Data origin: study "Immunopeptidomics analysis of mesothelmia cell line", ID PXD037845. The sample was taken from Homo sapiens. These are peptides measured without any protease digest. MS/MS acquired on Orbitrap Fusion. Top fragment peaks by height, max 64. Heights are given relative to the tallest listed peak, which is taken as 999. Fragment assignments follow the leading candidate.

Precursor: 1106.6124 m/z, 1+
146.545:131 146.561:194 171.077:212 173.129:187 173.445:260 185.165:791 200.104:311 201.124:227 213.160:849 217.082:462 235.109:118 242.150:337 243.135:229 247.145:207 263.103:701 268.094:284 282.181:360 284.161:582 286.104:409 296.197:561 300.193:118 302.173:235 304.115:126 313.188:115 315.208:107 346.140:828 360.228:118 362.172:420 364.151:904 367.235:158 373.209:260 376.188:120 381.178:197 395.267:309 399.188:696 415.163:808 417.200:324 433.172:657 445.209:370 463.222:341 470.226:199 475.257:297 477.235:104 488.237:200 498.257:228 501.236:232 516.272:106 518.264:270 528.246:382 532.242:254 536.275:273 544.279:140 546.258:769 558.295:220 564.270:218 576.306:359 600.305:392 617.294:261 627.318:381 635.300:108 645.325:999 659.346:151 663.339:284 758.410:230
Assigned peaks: 213.160 -> b_2+ +LV; 360.228 -> b_3+ +F; 475.257 -> b_4+ +D; 576.306 -> b_5+ +T; 663.339 -> b_6+ +S; 242.150 -> y_2-H2O+; 313.188 -> y_3-H2O+; 558.295 -> b_5-H2O+; 645.325 -> b_6-H2O+; 758.410 -> b_7-H2O+; 185.165 -> a_2+
What it could be:
- LVFDTSIAQL	0.99
Modified residues: none; Molecular formula: C51H83N11O16; Monoisotopic mass: 1105.6019 Da; Error: +2.9 ppm; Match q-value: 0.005; Protein: E3 ubiquitin-protein ligase SIAH1 (SIAH1, Q8IUQ4); Protein's organism: Homo sapiens; Precursor neutral mass: 1105.605 Da